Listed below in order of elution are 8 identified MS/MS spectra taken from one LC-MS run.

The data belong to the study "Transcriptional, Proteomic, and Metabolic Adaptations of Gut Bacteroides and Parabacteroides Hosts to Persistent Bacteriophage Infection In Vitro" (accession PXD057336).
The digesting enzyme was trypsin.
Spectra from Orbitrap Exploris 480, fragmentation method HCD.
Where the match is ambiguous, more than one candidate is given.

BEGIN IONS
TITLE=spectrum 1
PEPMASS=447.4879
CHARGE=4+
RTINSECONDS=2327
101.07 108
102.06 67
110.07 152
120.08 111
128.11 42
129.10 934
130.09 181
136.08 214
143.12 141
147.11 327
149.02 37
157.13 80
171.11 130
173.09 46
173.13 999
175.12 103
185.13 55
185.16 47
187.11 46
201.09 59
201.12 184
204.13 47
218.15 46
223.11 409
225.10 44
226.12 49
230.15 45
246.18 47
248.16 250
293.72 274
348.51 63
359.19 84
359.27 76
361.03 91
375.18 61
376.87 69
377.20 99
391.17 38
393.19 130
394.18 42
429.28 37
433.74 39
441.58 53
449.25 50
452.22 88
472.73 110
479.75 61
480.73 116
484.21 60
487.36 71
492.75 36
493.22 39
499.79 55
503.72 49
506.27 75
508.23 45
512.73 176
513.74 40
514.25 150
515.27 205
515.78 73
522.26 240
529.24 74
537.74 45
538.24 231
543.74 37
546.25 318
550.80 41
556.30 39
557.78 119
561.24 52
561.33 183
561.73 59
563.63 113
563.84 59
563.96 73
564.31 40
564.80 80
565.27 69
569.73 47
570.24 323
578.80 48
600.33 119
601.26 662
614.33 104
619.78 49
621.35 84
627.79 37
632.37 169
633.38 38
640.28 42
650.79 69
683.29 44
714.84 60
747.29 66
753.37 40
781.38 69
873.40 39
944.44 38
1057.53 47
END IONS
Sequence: TDRSDRPEEDVKIVK (confidence 0.90)
Precursor error: +0.2 ppm; Explained intensity: 24%; Observed mass: 1785.922 Da; Residues the ladder does not order: T1-E9
Identified fragments:
m/z 102.06: immonium E
m/z 129.10: y1-H2O
m/z 130.09: y1-NH3
m/z 147.11: y1
m/z 246.18: y2
m/z 293.72: y5^2+
m/z 359.27: y3
m/z 487.36: y4
m/z 543.74: b9^2+
m/z 601.26: b10^2+
m/z 650.79: b11^2+
m/z 714.84: b12^2+

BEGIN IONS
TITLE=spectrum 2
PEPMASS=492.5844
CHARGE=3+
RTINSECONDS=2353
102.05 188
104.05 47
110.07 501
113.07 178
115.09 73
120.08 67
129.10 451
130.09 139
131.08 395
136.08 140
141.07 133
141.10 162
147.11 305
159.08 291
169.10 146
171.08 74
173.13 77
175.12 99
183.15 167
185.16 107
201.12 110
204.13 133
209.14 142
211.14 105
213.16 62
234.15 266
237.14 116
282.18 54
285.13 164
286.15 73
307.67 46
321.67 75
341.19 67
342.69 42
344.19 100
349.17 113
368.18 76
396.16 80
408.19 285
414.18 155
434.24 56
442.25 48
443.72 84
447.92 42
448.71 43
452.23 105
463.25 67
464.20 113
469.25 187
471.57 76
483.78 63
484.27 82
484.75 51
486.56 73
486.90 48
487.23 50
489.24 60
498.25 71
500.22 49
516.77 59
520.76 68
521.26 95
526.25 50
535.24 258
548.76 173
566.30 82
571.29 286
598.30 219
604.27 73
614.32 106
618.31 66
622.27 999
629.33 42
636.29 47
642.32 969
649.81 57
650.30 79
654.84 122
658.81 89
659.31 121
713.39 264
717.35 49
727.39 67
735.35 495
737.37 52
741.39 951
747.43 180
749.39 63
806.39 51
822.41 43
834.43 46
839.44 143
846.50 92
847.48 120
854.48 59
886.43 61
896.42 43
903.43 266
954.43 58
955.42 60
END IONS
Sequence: VRGEEAVISADDSK (confidence 0.99)
Precursor error: +3.4 ppm; Explained intensity: 42%; Observed mass: 1474.731 Da; Residues the ladder does not order: V1-E5
Identified fragments:
m/z 102.05: immonium E
m/z 129.10: y1-H2O
m/z 130.09: y1-NH3
m/z 147.11: y1
m/z 234.15: y2
m/z 286.15: b5^2+
m/z 321.67: b6^2+
m/z 349.17: y3
m/z 368.18: y7^2+
m/z 464.20: y4
m/z 486.90: parent-NH3^3+
m/z 535.24: y5
m/z 571.29: b5
m/z 622.27: y6
m/z 642.32: b6
m/z 713.39: a7
m/z 735.35: y7
m/z 741.39: b7
m/z 834.43: y8

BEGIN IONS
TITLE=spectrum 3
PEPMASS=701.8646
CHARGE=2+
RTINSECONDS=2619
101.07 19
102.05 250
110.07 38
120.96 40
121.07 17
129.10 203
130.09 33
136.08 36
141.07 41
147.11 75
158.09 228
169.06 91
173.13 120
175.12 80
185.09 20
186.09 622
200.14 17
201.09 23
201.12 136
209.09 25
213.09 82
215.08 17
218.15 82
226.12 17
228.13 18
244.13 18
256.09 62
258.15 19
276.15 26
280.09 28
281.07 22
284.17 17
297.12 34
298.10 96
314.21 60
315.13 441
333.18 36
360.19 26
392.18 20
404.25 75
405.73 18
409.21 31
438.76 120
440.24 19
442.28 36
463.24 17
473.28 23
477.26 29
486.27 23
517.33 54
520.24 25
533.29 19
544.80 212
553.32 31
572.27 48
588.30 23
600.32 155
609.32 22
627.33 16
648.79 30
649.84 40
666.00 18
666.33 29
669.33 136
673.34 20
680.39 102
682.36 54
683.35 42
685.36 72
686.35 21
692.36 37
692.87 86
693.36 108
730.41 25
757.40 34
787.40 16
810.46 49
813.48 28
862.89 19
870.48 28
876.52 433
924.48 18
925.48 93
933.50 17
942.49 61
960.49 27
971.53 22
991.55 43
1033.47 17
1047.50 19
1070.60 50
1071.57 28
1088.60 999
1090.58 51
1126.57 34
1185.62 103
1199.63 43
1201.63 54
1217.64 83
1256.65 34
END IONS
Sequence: NAEPDPVYIKEK (confidence 0.99)
Precursor error: +0.5 ppm; Explained intensity: 66%; Observed mass: 1401.715 Da; Residues the ladder does not order: N1-A2, P6-V7
Identified fragments:
m/z 102.05: immonium E
m/z 129.10: y1-H2O
m/z 130.09: y1-NH3
m/z 136.08: immonium Y
m/z 147.11: y1
m/z 158.09: a2
m/z 169.06: b2-NH3
m/z 185.09: internal PD-CO
m/z 186.09: b2
m/z 201.09: internal AE
m/z 213.09: internal PD
m/z 258.15: y2-H2O
m/z 276.15: y2
m/z 297.12: b3-H2O
m/z 298.10: b3-NH3
m/z 315.13: b3
m/z 360.19: internal PVY
m/z 404.25: y3
m/z 409.21: internal PDPV
m/z 438.76: y7^2+
m/z 517.33: y4
m/z 544.80: y9^2+
m/z 572.27: internal PDPVY
m/z 600.32: y10-H2O^2+
m/z 609.32: y10^2+
m/z 680.39: y5
m/z 685.36: internal PDPVYI
m/z 730.41: internal PVYIKE
m/z 876.52: y7
m/z 991.55: y8
m/z 1070.60: y9-H2O
m/z 1071.57: y9-NH3
m/z 1088.60: y9
m/z 1199.63: y10-H2O
m/z 1217.64: y10
Likely interfering peptide: SILYDKELQHR/2 at m/z 701.38, with y1 175.12, b2 201.12, b3 314.21, y3 440.24, y5 682.36, y6 810.46, y7 925.48, y9 1201.63

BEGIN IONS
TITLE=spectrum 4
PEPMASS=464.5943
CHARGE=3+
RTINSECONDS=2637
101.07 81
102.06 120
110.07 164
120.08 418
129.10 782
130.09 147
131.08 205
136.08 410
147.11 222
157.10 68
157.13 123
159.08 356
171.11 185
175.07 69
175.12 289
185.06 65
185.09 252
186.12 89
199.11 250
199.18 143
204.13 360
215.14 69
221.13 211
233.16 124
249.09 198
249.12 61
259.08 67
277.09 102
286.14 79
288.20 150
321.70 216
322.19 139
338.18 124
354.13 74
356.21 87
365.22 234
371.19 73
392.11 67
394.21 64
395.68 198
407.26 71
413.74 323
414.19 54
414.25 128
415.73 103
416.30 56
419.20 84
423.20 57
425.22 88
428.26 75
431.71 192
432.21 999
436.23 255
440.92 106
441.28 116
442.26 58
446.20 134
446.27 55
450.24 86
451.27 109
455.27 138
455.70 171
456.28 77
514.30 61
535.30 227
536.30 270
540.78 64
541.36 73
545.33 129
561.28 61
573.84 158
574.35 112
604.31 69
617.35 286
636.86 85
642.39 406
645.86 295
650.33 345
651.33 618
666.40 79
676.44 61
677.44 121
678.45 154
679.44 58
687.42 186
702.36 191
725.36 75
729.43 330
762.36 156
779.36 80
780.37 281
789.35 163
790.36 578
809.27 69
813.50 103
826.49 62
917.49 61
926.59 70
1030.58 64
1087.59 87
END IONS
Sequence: TGSGYIARPTAIGK (confidence 0.99)
Precursor error: +3.0 ppm; Explained intensity: 25%; Observed mass: 1390.761 Da; Residues the ladder does not order: R8-I12
Identified fragments:
m/z 129.10: y1-H2O
m/z 130.09: y1-NH3
m/z 131.08: a2
m/z 136.08: immonium Y
m/z 147.11: y1
m/z 159.08: b2
m/z 186.12: y2-H2O
m/z 204.13: y2
m/z 407.26: y8^2+
m/z 545.33: y10^2+
m/z 561.28: b6-H2O
m/z 573.84: y11^2+
m/z 617.35: y12^2+
m/z 636.86: y13-H2O^2+
m/z 645.86: y13^2+
m/z 650.33: b7
m/z 813.50: y8
m/z 926.59: y9

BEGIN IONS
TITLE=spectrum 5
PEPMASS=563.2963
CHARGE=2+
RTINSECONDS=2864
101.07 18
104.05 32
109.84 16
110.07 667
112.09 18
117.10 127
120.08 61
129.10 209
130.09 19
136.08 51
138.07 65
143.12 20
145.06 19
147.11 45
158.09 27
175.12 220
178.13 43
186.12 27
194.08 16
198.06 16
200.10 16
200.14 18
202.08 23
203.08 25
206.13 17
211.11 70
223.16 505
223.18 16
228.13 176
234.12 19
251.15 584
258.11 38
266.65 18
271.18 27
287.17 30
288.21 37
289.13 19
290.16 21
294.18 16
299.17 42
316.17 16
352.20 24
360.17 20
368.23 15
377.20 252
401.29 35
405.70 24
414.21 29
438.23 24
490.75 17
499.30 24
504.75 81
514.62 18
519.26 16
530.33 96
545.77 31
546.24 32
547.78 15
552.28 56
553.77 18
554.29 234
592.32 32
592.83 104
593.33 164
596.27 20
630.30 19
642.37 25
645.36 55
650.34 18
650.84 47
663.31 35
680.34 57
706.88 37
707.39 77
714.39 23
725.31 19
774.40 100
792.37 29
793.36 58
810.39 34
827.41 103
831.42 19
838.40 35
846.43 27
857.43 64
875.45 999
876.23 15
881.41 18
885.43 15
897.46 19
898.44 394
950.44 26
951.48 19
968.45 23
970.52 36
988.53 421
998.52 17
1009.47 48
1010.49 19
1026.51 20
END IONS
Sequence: HLTEDEILR (confidence 0.99)
Precursor error: -4.0 ppm; Explained intensity: 55%; Observed mass: 1124.578 Da; Residues the ladder does not order: none
Identified fragments:
m/z 110.07: immonium H
m/z 112.09: immonium R-NH3
m/z 158.09: y1-NH3
m/z 175.12: y1
m/z 223.16: a2
m/z 251.15: b2
m/z 271.18: y2-NH3
m/z 288.21: y2
m/z 352.20: b3
m/z 401.29: y3
m/z 438.23: y7^2+
m/z 530.33: y4
m/z 554.29: parent-H2O^2+
m/z 596.27: b5
m/z 645.36: y5
m/z 725.31: b6
m/z 774.40: y6
m/z 838.40: b7
m/z 857.43: y7-H2O
m/z 875.45: y7
m/z 951.48: b8
m/z 970.52: y8-H2O
m/z 988.53: y8
Likely interfering peptide: VQAFQNGSFK/2 at m/z 563.29, with y1 147.11, b2 228.13, y2 294.18, b3 299.17, y5 552.28, y6 680.34, y7 827.41, y8 898.44

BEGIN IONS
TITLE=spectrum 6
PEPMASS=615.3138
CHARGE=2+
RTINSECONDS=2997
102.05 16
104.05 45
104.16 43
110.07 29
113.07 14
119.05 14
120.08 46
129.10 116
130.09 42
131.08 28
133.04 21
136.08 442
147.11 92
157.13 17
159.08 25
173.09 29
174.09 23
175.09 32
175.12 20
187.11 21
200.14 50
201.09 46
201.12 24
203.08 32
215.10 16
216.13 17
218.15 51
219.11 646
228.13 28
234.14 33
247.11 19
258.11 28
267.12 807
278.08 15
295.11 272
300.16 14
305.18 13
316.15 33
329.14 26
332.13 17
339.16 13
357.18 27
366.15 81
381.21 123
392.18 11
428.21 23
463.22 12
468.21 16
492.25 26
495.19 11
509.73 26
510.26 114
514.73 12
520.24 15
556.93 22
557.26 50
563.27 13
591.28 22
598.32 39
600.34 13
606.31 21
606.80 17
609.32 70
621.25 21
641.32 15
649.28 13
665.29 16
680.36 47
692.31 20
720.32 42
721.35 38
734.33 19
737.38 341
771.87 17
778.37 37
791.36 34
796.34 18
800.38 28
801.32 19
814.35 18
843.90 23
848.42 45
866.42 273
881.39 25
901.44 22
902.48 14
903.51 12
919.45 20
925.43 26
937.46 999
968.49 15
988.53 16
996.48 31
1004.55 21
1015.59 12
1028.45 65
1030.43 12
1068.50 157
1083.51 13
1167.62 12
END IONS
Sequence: RYDTELFASK (confidence 0.90)
Precursor error: +3.4 ppm; Explained intensity: 15%; Observed mass: 1228.613 Da; Residues the ladder does not order: R1-E5
Identified fragments:
m/z 102.05: immonium E
m/z 120.08: immonium F
m/z 129.10: y1-H2O
m/z 130.09: y1-NH3
m/z 136.08: immonium Y
m/z 147.11: y1
m/z 216.13: y2-H2O
m/z 234.14: y2
m/z 305.18: y3
m/z 463.22: b7^2+
m/z 606.31: parent-H2O^2+
m/z 606.80: parent-NH3^2+
m/z 665.29: b5
m/z 778.37: b6
m/z 925.43: b7
m/z 968.49: a8
m/z 996.48: b8
m/z 1083.51: b9
Likely interfering peptide: YMAEGAVEYAK/2 at m/z 616.29, with y2 218.15, b2 295.11, b3 366.15, y3 381.21, b4 495.19, y4 510.26, y5 609.32, y6 680.36, y7 737.38, y8 866.42, y9 937.46, y10 1068.50

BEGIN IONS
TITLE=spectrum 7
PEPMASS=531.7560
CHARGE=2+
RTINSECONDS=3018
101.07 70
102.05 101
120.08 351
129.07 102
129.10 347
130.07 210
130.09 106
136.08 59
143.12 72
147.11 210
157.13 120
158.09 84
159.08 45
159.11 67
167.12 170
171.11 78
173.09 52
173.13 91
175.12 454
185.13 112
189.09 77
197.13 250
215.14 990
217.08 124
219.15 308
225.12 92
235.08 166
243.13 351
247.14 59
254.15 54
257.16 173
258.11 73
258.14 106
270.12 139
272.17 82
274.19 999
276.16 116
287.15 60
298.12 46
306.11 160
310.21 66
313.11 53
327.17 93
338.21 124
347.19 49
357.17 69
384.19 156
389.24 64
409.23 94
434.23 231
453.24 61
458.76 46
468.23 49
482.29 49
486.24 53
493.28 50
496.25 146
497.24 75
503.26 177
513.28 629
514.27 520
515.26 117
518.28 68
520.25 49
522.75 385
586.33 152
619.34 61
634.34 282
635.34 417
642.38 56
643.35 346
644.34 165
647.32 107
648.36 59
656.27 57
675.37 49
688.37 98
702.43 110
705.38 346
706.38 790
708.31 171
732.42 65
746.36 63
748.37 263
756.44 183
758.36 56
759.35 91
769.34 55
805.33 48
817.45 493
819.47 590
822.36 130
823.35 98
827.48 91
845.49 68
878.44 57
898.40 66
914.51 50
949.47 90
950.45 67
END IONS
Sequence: QWTEELEK (confidence 0.90)
Precursor error: -5.2 ppm; Explained intensity: 13%; Observed mass: 1061.497 Da; Residues the ladder does not order: Q1-W2
Identified fragments:
m/z 101.07: a1
m/z 102.05: immonium E
m/z 129.10: y1-H2O
m/z 130.09: y1-NH3
m/z 147.11: y1
m/z 258.14: y2-H2O
m/z 276.16: y2
m/z 287.15: a2
m/z 298.12: b2-NH3
m/z 389.24: y3
m/z 518.28: y4
m/z 522.75: parent-H2O^2+
m/z 647.32: y5
m/z 656.27: b5-H2O
m/z 748.37: y6
Likely interfering peptide: M[Oxidation]SALGPGGLSR/2 at m/z 531.27, with y1 175.12, b2 235.08, b3 306.11, y6 586.33, y7 643.35, y8 756.44, y10 914.51

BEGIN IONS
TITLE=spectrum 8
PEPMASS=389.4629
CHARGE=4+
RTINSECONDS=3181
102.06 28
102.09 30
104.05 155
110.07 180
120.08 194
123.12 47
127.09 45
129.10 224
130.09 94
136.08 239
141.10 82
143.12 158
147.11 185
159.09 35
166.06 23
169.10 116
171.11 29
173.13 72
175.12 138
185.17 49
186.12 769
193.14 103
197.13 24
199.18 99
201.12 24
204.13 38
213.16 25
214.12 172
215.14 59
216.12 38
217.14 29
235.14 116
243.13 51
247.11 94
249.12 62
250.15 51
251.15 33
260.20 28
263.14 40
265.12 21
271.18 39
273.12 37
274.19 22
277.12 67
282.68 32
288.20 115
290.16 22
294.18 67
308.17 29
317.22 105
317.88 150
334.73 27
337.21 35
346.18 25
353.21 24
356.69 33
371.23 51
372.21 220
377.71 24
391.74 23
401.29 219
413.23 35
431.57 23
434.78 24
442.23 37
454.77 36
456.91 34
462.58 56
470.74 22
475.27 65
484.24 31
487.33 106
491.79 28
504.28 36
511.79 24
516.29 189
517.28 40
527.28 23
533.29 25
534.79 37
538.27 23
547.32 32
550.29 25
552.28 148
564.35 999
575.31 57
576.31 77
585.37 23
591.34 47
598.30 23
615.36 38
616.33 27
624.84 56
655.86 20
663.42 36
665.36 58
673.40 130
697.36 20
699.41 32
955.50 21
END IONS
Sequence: MLEIKDLHASVNGK (confidence 0.90)
Precursor error: -0.7 ppm; Explained intensity: 27%; Observed mass: 1553.822 Da; Residues the ladder does not order: S10-N12
Identified fragments:
m/z 102.06: immonium E
m/z 104.05: immonium M
m/z 110.07: immonium H
m/z 129.10: y1-H2O
m/z 130.09: y1-NH3
m/z 147.11: y1
m/z 186.12: y2-H2O
m/z 204.13: y2
m/z 217.14: a2
m/z 346.18: a3
m/z 356.69: y7^2+
m/z 413.23: y8^2+
m/z 470.74: y9^2+
m/z 475.27: y13^3+
m/z 504.28: y5
m/z 517.28: b9-H2O^2+
m/z 534.79: y10^2+
m/z 575.31: y6
m/z 591.34: y11^2+
m/z 615.36: b5
m/z 655.86: y12^2+